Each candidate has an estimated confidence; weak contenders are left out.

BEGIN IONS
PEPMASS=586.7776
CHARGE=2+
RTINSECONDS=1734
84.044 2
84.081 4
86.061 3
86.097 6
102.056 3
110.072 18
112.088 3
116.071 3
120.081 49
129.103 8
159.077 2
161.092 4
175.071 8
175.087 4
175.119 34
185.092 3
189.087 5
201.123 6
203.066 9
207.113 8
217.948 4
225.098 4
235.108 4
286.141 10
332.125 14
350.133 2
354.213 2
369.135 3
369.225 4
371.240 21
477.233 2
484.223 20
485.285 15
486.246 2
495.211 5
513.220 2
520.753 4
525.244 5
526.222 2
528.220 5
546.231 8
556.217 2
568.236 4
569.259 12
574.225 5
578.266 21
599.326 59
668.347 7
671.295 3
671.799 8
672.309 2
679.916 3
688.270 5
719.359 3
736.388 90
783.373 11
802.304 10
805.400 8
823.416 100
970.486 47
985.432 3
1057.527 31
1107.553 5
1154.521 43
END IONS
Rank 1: DSFSHNNPVR (confident, 99%)
Modifications: none | Formula: C49H73N17O17 | Monoisotopic mass: 1171.5370 Da | Explained intensity: 73% | Measured neutral mass: 1171.541 Da | Stretches of unproven order: P8-V9
Peak annotations: 823.42 (y7) | 736.39 (y6) | 599.33 (y5) | 120.08 (imm(F)) | 970.49 (y8) | 175.12 (y1) | 1057.53 (y9) | 578.27 (parent-17(2+)) | 371.24 (y3) | 110.07 (imm(H)) | 485.29 (y4) | 332.13 (b3-18) | 802.30 (b7) | 203.07 (b2) | 805.40 (y7-18) | 546.23 (a5) | 207.11 (int SF-28) | 175.07 (a2) | 688.27 (b6) | 574.23 (b5) | 520.75 (y9-17(2+)) | 235.11 (int SF) | 225.10 (int SH) | 719.36 (y6-17) | 112.09 (imm(R-17)) | 477.23 (y8-17(2+)) | 556.22 (b5-18) | 350.13 (b3) | 354.21 (y3-17)

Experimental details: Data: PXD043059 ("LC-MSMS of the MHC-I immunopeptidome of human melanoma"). The sample analysed here came from Homo sapiens. Sample conditions: extract: MHC class I immunoprecipitated peptides. Digestion protocol: none (no protease). Acquisition was done on orbitrap.